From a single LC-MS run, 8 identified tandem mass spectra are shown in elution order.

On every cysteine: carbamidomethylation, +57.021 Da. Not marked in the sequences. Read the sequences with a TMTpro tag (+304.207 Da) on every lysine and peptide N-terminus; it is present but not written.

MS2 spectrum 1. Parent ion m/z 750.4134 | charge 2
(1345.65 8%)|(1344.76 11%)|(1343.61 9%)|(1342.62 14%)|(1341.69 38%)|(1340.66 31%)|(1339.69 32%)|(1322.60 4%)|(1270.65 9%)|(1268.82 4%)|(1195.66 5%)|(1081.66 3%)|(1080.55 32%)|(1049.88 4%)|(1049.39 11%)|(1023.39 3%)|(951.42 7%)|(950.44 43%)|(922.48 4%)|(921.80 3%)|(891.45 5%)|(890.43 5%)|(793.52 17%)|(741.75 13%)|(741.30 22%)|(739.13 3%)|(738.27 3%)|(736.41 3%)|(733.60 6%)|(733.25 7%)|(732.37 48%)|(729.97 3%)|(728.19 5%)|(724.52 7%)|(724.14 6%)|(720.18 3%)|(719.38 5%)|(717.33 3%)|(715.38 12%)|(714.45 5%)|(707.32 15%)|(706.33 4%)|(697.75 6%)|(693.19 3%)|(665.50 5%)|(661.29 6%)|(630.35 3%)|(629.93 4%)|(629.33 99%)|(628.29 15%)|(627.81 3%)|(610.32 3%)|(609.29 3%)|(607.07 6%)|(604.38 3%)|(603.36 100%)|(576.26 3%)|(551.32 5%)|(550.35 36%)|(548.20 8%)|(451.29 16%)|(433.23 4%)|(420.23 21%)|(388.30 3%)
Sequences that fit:
  DGTEGADVK (prob. 0.99)
Chemical formula: C51[13C]14H108N12[15N]4O23; Backbone bonds with an ion: 7 of 8
Explained peaks: 420.23 [b1]; 433.23 [y1-H2O]; 451.29 [y1]; 550.35 [y2]; 551.32 [y2 M+1]; 665.50 [y3]; 707.32 [b4]; 719.38 [y4-NH3]; 720.18 [y4-NH3 M+1]; 736.41 [y4]; 741.30 [precursor-H2O 2+]; 793.52 [y5]; 922.48 [y6]; 950.44 [b7]; 951.42 [b7 M+1]; 1049.39 [b8]; 1080.55 [y8]; 1081.66 [y8 M+1]

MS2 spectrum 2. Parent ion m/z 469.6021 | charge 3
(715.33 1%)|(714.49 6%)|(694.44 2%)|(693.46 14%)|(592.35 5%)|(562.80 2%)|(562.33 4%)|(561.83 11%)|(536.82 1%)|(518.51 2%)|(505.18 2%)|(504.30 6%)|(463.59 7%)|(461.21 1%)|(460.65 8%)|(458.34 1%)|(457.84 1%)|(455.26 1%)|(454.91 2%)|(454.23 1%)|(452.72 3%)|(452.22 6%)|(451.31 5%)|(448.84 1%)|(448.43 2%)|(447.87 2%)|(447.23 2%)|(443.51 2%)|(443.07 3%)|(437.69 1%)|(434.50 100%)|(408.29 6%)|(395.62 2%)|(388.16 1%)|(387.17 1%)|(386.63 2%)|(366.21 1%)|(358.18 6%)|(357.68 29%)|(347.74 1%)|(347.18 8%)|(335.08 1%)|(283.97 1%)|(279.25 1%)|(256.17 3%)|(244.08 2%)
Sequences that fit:
  SSITPIGANSR (prob. 0.90)
Chemical formula: C53[13C]7H104N16[15N]2O20; Backbone bonds with an ion: 4 of 10
Explained peaks: 347.18 [b4 2+]; 357.68 [y7 2+]; 408.29 [y8 2+]; 447.23 [y4]; 451.31 [a2]; 452.22 [b6 2+]; 504.30 [y5]; 505.18 [y5 M+1]; 592.35 [b3]; 693.46 [b4]; 694.44 [b4 M+1]; 714.49 [y7]; 715.33 [y7 M+1]

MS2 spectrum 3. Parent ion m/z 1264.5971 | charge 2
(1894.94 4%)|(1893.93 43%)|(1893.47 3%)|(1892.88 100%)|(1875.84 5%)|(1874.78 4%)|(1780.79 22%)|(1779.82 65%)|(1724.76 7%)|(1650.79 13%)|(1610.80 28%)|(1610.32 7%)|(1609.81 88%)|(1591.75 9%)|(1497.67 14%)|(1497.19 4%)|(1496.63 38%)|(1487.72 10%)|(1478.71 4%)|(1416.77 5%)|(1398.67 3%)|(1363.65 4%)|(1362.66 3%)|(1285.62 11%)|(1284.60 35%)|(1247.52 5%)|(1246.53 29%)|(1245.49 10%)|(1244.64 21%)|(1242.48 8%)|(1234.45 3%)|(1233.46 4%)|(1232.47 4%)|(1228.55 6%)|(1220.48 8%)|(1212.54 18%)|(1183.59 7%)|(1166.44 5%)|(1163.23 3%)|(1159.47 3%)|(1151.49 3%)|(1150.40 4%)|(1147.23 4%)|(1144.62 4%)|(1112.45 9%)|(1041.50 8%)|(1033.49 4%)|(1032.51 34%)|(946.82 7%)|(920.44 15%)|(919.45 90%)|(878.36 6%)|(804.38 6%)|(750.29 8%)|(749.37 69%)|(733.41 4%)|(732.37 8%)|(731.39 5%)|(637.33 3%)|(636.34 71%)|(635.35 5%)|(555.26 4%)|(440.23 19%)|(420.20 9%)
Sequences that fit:
  DTDPADLPDTAAYEPPDHQR (prob. 0.99)
Chemical formula: C102[13C]7H163N27[15N]2O40; Backbone bonds with an ion: 14 of 19
Explained peaks: 420.20 [b1]; 440.23 [y3]; 555.26 [y4]; 635.35 [y5-NH3]; 636.34 [b3]; 637.33 [b3 M+1]; 731.39 [y6-H2O]; 732.37 [y6-NH3]; 733.41 [b4]; 749.37 [y6]; 750.29 [y6 M+1]; 804.38 [b5]; 878.36 [y7]; 919.45 [b6]; 920.44 [b6 M+1]; 1032.51 [b7]; 1033.49 [b7 M+1]; 1041.50 [y8]; 1112.45 [y9]; 1166.44 [y10-NH3]; 1183.59 [y10]; 1244.64 [b9]; 1245.49 [b9 M+1]; 1284.60 [y11]; 1285.62 [y11 M+1]; 1398.67 [b11-H2O]; 1416.77 [b11]; 1478.71 [y13-H2O]; 1487.72 [b12]; 1496.63 [y13]; 1591.75 [y14-H2O]; 1609.81 [y14]; 1650.79 [b13]; 1724.76 [y15]; 1779.82 [b14]; 1780.79 [b14 M+1]; 1874.78 [y17-H2O]; 1892.88 [y17]

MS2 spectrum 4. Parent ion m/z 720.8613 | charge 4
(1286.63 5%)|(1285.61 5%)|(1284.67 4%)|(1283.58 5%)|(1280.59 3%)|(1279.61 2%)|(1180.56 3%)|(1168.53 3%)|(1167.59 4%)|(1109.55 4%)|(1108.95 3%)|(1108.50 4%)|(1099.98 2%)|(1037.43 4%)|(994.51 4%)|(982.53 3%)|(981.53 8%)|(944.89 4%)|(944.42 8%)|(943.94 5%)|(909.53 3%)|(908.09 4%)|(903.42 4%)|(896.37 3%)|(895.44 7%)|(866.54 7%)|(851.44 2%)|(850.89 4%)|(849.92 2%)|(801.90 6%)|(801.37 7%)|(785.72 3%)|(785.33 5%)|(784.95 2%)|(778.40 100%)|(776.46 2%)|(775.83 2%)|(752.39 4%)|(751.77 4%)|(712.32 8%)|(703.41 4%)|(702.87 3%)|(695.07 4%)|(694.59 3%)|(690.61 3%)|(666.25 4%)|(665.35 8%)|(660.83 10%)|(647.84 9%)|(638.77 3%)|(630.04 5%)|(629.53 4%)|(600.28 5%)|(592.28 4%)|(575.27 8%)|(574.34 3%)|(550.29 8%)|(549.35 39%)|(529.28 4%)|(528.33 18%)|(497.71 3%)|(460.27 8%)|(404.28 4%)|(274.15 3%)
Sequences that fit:
  EDPERHDFTAVVGEVTEHPQQR (prob. 0.99)
Chemical formula: C117[13C]7H191N35[15N]2O42; Backbone bonds with an ion: 8 of 21
Explained peaks: 528.33 [y4]; 529.28 [y4 M+1]; 549.35 [b2]; 550.29 [b2 M+1]; 592.28 [b7 2+]; 665.35 [y5]; 666.25 [y5 M+1]; 778.40 [y20 3+]; 801.37 [b11 2+]; 895.44 [y7]; 896.37 [y7 M+1]; 943.94 [b14 2+]; 994.51 [y8]; 1108.50 [b17 2+]; 1180.56 [y10]; 1279.61 [y11]

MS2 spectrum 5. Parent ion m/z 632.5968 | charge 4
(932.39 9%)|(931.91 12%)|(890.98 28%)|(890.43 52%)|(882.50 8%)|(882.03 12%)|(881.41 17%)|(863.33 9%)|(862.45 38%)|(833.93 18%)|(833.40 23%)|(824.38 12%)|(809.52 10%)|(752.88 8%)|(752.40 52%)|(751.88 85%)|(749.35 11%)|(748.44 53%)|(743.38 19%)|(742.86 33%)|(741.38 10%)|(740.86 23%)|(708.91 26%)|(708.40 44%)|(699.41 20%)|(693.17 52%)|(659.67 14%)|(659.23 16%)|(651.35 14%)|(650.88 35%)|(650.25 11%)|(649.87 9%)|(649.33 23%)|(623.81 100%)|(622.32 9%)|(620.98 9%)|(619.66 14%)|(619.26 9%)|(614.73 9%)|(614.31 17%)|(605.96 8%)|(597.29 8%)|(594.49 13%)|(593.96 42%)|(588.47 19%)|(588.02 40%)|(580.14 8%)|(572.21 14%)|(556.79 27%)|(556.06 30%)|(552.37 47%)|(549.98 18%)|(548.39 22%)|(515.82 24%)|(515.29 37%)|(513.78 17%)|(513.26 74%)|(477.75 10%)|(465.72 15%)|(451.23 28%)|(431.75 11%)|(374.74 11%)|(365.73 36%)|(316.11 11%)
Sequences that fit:
  NETVNYSDGTIVHQLTK (prob. 0.99)
Chemical formula: C98[13C]14H181N25[15N]4O36; Backbone bonds with an ion: 13 of 16
Explained peaks: 451.23 [y1]; 515.29 [y6 2+]; 548.39 [b2]; 552.37 [y2]; 556.06 [y12 3+]; 593.96 [y13 3+]; 614.31 [b8 2+]; 622.32 [y8 2+]; 649.33 [b3]; 650.88 [y9 2+]; 693.17 [b10 2+]; 708.40 [y10 2+]; 748.44 [b4]; 749.35 [b4 M+1]; 751.88 [y11 2+]; 833.40 [y12 2+]; 862.45 [b5]; 863.33 [b5 M+1]; 890.43 [y13 2+]; 931.91 [b14 2+]

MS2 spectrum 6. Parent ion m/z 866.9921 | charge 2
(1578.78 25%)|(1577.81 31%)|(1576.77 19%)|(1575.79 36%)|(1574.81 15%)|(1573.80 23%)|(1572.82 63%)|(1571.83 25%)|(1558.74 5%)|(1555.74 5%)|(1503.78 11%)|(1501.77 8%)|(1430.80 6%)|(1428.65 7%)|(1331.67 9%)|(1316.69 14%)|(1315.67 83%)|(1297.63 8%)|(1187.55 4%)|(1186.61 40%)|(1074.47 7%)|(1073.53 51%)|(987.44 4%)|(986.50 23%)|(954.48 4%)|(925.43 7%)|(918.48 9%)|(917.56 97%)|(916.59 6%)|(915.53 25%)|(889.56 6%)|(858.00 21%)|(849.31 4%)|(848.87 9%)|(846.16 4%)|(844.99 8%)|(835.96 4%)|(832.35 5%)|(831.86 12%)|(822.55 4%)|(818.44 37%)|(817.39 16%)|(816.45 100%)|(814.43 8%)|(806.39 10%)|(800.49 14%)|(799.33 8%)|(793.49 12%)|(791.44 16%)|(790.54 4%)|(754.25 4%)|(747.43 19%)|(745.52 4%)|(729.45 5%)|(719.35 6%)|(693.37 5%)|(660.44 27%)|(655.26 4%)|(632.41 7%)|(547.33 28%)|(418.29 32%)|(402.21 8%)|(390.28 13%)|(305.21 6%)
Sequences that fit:
  IELSAVPSTEVAGR (prob. 0.99)
Chemical formula: C69[13C]7H130N18[15N]2O25; Backbone bonds with an ion: 11 of 13
Explained peaks: 390.28 [a1]; 402.21 [y4]; 418.29 [b1]; 547.33 [b2]; 660.44 [b3]; 719.35 [y7]; 729.45 [b4-H2O]; 747.43 [b4]; 790.54 [a5]; 799.33 [y8-NH3]; 800.49 [b5-H2O]; 816.45 [y8]; 817.39 [y8 M+1]; 818.44 [b5]; 858.00 [precursor-H2O 2+]; 889.56 [a6]; 915.53 [y9]; 916.59 [y9 M+1]; 917.56 [b6]; 918.48 [b6 M+1]; 986.50 [y10]; 987.44 [y10 M+1]; 1073.53 [y11]; 1074.47 [y11 M+1]; 1186.61 [y12]; 1187.55 [y12 M+1]; 1297.63 [y13-H2O]; 1315.67 [y13]; 1316.69 [y13 M+1]; 1331.67 [b10]; 1430.80 [b11]; 1501.77 [b12]; 1558.74 [b13]

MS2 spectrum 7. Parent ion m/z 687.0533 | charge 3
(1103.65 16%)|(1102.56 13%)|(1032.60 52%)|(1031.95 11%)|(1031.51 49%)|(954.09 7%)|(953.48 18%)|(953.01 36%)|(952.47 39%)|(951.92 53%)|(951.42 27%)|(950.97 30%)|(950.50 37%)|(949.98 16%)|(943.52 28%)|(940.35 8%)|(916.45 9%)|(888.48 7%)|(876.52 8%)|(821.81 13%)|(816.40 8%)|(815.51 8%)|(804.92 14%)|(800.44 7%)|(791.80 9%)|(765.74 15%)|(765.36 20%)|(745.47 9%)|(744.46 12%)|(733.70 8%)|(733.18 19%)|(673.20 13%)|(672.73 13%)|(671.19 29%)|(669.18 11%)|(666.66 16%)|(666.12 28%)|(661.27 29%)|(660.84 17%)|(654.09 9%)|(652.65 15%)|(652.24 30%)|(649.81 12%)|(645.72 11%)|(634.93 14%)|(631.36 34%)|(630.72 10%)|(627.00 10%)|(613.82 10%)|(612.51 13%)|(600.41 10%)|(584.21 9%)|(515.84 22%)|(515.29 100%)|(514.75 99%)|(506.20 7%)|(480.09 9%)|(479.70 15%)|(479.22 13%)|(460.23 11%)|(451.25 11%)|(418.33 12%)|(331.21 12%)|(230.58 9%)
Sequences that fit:
  LAAALATDAPLTADERR (prob. 0.99)
Chemical formula: C82[13C]7H152N24[15N]2O29; Backbone bonds with an ion: 11 of 16
Explained peaks: 331.21 [y2]; 418.33 [b1]; 460.23 [y3]; 479.70 [y8 2+]; 514.75 [y9 2+]; 600.41 [b10 2+]; 631.36 [b4]; 744.46 [b5]; 800.44 [b14 2+]; 815.51 [b6]; 821.81 [y16 2+]; 888.48 [a7]; 916.45 [b7]; 940.35 [y8-NH3]; 943.52 [b16 2+]; 1031.51 [b8]; 1102.56 [b9]

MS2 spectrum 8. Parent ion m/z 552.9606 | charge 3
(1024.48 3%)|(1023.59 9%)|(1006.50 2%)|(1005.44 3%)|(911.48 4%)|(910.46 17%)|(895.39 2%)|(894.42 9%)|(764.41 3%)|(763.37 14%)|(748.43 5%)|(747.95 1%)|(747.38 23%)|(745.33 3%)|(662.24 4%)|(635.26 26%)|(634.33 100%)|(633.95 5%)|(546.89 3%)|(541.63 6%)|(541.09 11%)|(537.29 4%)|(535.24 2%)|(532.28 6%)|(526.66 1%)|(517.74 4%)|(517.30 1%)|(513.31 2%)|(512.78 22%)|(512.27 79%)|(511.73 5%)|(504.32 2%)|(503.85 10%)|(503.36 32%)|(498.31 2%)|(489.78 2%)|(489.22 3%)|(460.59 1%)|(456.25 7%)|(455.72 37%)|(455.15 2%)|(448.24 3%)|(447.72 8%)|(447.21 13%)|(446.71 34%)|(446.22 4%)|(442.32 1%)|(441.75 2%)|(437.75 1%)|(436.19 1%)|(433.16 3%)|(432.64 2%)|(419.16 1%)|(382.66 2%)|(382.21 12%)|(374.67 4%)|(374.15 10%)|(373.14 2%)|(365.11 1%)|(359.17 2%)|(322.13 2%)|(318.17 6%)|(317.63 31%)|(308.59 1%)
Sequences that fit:
  NENTFLPTNFR (prob. 0.99)
Chemical formula: C68[13C]7H114N18[15N]2O22; Backbone bonds with an ion: 5 of 10
Explained peaks: 317.63 [y5 2+]; 374.15 [y6 2+]; 382.21 [b4 2+]; 446.71 [b5-H2O 2+]; 455.72 [b5 2+]; 503.36 [b6-H2O 2+]; 512.27 [b6 2+]; 537.29 [y4]; 634.33 [y5 or a3]; 662.24 [b3]; 745.33 [b4-H2O]; 747.38 [y6]; 763.37 [b4]; 764.41 [b4 M+1]; 894.42 [y7]; 895.39 [y7 M+1]; 910.46 [b5]; 911.48 [b5 M+1]; 1023.59 [b6]; 1024.48 [b6 M+1]

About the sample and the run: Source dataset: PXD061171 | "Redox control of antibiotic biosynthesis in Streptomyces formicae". The specimen is from Streptomyces formicae. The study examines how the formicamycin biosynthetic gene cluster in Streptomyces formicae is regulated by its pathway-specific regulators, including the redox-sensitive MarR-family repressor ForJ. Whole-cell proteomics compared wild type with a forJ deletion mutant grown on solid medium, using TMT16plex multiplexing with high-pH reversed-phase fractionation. Protease: trypsin. These are CID spectra acquired on Orbitrap Eclipse. Fragment m/z values are accurate only to about 0.5.